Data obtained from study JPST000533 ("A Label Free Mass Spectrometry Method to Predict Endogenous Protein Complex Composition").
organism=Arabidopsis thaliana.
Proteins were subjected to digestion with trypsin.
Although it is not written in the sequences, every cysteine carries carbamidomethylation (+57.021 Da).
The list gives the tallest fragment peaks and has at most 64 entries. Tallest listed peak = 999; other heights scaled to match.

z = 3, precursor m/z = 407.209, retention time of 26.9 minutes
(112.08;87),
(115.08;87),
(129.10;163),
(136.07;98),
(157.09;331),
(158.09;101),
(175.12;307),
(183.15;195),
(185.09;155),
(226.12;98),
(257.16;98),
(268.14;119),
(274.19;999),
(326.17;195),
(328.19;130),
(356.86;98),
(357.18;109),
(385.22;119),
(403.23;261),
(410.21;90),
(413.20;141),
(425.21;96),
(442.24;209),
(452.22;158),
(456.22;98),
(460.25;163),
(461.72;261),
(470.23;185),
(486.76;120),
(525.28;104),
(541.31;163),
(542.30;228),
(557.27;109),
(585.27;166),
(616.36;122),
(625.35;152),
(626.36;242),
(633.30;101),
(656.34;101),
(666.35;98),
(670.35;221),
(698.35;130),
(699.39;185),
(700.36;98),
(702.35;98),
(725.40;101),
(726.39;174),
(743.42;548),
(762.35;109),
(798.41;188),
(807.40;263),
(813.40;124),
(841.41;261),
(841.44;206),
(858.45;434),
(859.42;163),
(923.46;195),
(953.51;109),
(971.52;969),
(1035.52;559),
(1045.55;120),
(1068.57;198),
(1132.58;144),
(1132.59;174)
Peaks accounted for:
175.12,y1+ +R
274.19,y2+ +V
403.23,y3+ +E
807.40,y6+ +TM[+15.9949]R
461.72,y7++ +D
1035.52,y8+ +I
1132.58,y9+ +P
185.09,b2+ +SP
413.20,b4+ +ID
158.09,y1-NH3+
257.16,y2-NH3+
385.22,y3-H2O+
541.31,y4-H2O+
542.30,y4-NH3+
1068.57,y9-CH4SO+
157.09,a2+
112.08,immonium R-NH3
Sequence: SPIDTM[+15.9949]REVR
P(correct): 99%
Could also be: none found
Explained intensity: 35%